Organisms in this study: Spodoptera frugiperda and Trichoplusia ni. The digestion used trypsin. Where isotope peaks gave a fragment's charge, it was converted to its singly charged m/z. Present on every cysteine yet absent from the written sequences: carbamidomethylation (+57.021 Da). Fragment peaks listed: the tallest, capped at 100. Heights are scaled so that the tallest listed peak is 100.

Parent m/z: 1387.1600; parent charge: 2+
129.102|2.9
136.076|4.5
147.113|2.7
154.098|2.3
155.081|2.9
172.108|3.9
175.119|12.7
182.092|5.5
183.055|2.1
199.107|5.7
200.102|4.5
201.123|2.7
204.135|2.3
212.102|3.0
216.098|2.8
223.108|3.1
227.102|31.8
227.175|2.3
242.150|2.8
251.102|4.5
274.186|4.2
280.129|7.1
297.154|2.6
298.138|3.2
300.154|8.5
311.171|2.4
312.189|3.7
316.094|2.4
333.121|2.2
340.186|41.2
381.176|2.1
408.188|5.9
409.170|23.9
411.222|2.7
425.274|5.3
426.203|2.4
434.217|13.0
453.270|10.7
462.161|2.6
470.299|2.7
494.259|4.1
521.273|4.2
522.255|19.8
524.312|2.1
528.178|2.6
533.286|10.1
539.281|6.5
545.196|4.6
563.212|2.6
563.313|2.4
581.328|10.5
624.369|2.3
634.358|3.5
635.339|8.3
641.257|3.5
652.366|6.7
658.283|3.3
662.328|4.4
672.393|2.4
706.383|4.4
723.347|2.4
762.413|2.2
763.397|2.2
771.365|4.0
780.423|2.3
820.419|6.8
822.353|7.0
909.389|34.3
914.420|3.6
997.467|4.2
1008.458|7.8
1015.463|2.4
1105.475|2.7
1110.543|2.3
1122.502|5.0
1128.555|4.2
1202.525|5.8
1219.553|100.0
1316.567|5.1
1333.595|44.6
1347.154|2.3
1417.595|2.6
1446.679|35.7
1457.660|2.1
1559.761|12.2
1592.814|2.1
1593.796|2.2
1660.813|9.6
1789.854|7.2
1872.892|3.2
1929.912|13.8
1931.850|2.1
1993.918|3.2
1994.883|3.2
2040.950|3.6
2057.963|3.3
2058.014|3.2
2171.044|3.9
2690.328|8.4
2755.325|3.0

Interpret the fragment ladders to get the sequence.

Taking the precursor at m/z 1387.1600 with its charge of 2+, we get a neutral mass of 2772.305 Da.

Beginning at water plus a proton (19.018), read the y ions from the C-terminus:
y1 175.119: +156.101 = R
y2 274.186: +99.067 = V
y3 434.217: +160.031 = C(+57.02)
y4 533.286: +99.069 = V
y5 662.328: +129.042 = E
y6 822.353: +160.025 = C(+57.02)
y7 909.389: +87.036 = S
y8 1008.458: +99.069 = V
y9 1122.502: +114.044 = N
y10 1219.553: +97.051 = P
y11 1333.595: +114.042 = N
y12 1446.679: +113.084 = L/I
y13 1559.761: +113.082 = L/I
y14 1660.813: +101.052 = T
y15 1789.854: +129.041 = E
y17 1993.918: +204.064 = possibly G + M(+15.99) (order not shown)
From the end of the y ladder to the whole peptide (MH+): 779.39 = an open gap

From a start of one proton (1.007), the b ions read from the N-terminal end:
b2 200.102: +199.095 = possibly A + Q (order not shown)
b3 297.154: +97.052 = P
b5 539.281: +242.127 = possibly E + L/I, or K + N (order not shown)
b6 652.366: +113.085 = L/I
b7 780.423: +128.057 = Q

These steps get as far as <gap 199.095>P<gap 242.127>LQ<gap 204.064>ETLLNPNVSCEVCVR, leaving the gaps open. I and L are not distinguished.

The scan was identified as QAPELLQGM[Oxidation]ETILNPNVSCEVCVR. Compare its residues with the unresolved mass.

- QA: calculated 199.096, observed 199.095
- EL: calculated 242.127, observed 242.127
- GM[Oxidation]: calculated 204.057, observed 204.064
Peptide mass: 2772.324 Da (calculated).

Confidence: 90%
Ions assigned:
mz,ion
1219.553,y10
1333.595,y11
340.186,internal PEL
1446.679,y12
909.389,y7
227.102,internal PE
409.170,b4-NH3
522.255,b5-NH3
1929.912,y17-CH4SO
434.217,y3
175.119,y1
1559.761,y13
453.270,internal PELL
581.328,internal PELLQ
533.286,y4
1660.813,y14
635.339,b6-NH3
1008.458,y8
1789.854,y15
280.129,b3-NH3
822.353,y6
820.419,b8-NH3
652.366,b6
539.281,b5
408.188,b4-H2O
1202.525,y10-NH3
199.107,internal PE-CO
182.092,b2-H2O
1316.567,y11-NH3
1122.502,y9
200.102,b2
662.328,y5
274.186,y2
521.273,b5-H2O
997.467,y17(2+)
2171.044,y19-CH4SO
172.108,a2
634.358,b6-H2O
2057.963,y18-CH4SO
298.138,internal APE
1993.918,y17
1872.892,y16-CH4SO
212.102,internal NP
242.150,internal LQ
1105.475,y9-NH3
411.222,internal APEL
297.154,b3
462.161,internal QGM[Oxidation]E
311.171,internal PNV
780.423,b7
227.175,internal LL
624.369,a6
762.413,b7-H2O
763.397,b7-NH3
333.121,internal QGM[Oxidation]